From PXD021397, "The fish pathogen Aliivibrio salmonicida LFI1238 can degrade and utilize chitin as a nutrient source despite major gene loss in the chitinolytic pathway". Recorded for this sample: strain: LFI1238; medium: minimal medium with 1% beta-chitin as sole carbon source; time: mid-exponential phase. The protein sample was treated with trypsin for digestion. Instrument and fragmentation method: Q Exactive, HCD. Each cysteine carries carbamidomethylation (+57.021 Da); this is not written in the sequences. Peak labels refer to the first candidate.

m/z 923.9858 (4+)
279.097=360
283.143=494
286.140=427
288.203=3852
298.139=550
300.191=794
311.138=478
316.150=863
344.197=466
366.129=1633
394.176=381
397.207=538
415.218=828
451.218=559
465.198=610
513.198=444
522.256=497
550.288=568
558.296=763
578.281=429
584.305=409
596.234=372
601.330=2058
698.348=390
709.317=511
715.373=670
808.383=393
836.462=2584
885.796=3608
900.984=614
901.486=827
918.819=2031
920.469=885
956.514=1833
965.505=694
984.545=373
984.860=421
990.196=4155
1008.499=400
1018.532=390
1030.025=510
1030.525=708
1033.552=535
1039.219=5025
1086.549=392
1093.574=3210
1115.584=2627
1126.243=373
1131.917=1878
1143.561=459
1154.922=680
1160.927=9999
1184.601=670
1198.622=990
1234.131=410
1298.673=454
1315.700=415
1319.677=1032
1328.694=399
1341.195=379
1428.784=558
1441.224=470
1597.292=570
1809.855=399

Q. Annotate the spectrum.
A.
y2 +IR 288.203
y5 +PSE 601.330
y6 +N 715.373
y9 +VGF 1018.532
y10 +P 1115.584
y10^2 558.296
y12 +SI 1315.700
y13 +L 1428.784
y15^2 +SR 836.462
y16^2 +E 900.984
y17^2 +E 965.505
y18^2 +E 1030.025
y23^3 885.796
y24^3 +V 918.819
y25^3 +L 956.514
y26^3 +T 990.196
y27^3 +F 1039.219
y28^3 +Y 1093.574
y29^3 +D 1131.917
y30^3 +S 1160.927
y31^3 +L 1198.622
b3 +VLS 300.191
b4 +D 415.218
b5 +Y 578.281
y5-NH3 584.305
y6-NH3 698.348
y12-NH3 1298.673
y23-NH3^2 1319.677
b4-H2O 397.207
b7-H2O 808.383
a5 550.288
int(DY) 279.097
int(YF-CO) 283.143
int(LSD-H2O) 298.139
int(YF) 311.138
int(LSD) 316.150
int(SDY) 366.129
int(SDYF) 513.198
y16^2 13C 901.486
y18^2 13C 1030.525

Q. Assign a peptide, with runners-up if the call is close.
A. VLSDYFTLVPIRTEEEESRLSIPVGFNPSEIR - very strong, 99%

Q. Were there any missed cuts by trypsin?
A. 2 found, after R12 and R19.